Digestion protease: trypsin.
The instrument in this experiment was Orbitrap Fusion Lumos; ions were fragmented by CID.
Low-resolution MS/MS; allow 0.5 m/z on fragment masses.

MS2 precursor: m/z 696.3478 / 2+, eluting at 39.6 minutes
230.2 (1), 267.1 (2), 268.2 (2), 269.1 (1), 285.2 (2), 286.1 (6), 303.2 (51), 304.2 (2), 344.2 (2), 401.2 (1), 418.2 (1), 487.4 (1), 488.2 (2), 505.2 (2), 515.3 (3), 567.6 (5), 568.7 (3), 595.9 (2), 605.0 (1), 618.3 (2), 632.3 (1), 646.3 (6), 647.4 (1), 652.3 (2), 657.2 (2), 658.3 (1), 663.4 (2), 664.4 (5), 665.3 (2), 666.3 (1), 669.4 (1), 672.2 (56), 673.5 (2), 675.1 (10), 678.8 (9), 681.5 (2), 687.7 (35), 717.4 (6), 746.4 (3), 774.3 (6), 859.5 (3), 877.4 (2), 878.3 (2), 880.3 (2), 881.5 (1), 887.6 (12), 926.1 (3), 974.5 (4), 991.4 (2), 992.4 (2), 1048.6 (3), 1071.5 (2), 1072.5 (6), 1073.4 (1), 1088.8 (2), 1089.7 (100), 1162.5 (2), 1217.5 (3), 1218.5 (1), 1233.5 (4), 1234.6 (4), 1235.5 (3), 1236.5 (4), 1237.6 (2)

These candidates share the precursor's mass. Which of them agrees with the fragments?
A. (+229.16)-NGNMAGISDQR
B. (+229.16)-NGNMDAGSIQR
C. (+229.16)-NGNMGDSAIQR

A ((+229.16)-NGNMAGISDQR). The b and y ion matches total 19 for A, 11 for B and 12 for C.

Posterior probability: 99%
Marked peaks:
  285.2 y2-H2O
  286.1 y2-NH3
  303.2 y2
  344.2 b1
  418.2 y3
  505.2 y4
  515.3 b3
  646.3 b4
  647.4 b4 M+1
  687.7 p-H2O^2+
  717.4 b5
  774.3 b6
  887.6 b7
  974.5 b8
  1048.6 y10
  1071.5 b9-H2O
  1072.5 b9-NH3
  1073.4 b9-NH3 M+1
  1217.5 b10
  1218.5 b10 M+1